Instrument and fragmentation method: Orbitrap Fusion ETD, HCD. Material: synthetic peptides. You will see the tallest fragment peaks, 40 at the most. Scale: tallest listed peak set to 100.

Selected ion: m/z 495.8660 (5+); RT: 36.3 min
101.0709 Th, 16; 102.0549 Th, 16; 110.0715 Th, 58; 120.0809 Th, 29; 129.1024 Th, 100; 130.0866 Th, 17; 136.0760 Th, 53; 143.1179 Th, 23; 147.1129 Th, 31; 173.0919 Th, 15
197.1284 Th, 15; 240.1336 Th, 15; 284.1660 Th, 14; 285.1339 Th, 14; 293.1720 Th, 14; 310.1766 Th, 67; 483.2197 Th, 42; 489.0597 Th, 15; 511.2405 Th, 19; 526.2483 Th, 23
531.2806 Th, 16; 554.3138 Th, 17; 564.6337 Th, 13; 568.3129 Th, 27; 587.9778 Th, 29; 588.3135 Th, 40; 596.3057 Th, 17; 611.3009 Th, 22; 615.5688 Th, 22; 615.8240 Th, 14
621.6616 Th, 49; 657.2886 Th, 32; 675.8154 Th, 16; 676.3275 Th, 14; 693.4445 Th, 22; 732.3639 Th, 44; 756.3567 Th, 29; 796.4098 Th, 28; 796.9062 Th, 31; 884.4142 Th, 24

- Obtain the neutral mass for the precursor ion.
  2474.294 Da = 5 × (m/z − 1.00728).

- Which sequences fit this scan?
  1) QKENLTAVKLESIHQVMSEYK [99%]

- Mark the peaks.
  [(101.0709, "a1"), (102.0549, "imm E"), (110.0715, "imm H"), (120.0809, "b2-H2O(2+)"), (129.1024, "y1-H2O"), (130.0866, "y1-NH3"), (136.0760, "imm Y"), (147.1129, "y1"), (173.0919, "int. TA"), (240.1336, "b2-NH3"), (310.1766, "y2"), (483.2197, "b4-NH3"), (511.2405, "y8(2+)"), (526.2483, "y4"), (587.9778, "y15(3+)"), (588.3135, "y15(3+) iso1"), (596.3057, "b5-NH3"), (611.3009, "y10(2+)"), (621.6616, "y16(3+)"), (657.2886, "y5"), (675.8154, "y11(2+)"), (676.3275, "y11(2+) iso1"), (732.3639, "y12(2+)"), (756.3567, "y6"), (796.4098, "y13(2+)"), (796.9062, "y13(2+) iso1"), (884.4142, "y7")]